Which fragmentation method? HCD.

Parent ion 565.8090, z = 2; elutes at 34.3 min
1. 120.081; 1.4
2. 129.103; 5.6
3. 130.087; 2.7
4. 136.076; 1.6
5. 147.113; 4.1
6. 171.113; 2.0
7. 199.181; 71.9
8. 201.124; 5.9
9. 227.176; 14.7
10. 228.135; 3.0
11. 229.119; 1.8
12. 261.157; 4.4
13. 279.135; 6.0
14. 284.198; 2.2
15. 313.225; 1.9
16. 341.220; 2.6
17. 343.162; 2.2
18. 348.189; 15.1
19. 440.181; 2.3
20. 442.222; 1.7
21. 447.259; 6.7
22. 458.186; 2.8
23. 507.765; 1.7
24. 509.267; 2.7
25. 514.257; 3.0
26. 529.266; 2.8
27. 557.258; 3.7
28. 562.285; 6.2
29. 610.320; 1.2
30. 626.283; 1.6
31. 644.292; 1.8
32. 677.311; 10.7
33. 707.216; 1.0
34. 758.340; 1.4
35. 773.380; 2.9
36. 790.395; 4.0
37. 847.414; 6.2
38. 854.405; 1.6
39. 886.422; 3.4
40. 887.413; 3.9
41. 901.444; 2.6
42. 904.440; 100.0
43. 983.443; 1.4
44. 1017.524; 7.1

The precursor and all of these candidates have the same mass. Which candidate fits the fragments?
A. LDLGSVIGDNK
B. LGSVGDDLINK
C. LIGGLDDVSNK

Answer: C

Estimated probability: 99%
What each peak is: 904.440: y9; 199.181: a2; 348.189: y3; 227.176: b2; 677.311: y6; 1017.524: y10; 447.259: y4; 847.414: y8; 562.285: y5; 201.124: int LD-CO; 129.103: y1-H2O; 261.157: y2; 147.113: y1; 790.395: y7; 887.413: y9-NH3; 886.422: y9-H2O; 228.135: int IGG; 509.267: y10²⁺; 130.087: y1-NH3; 341.220: b4; 284.198: b3; 343.162: int GGLD; 171.113: int IG; 313.225: a4; 229.119: int LD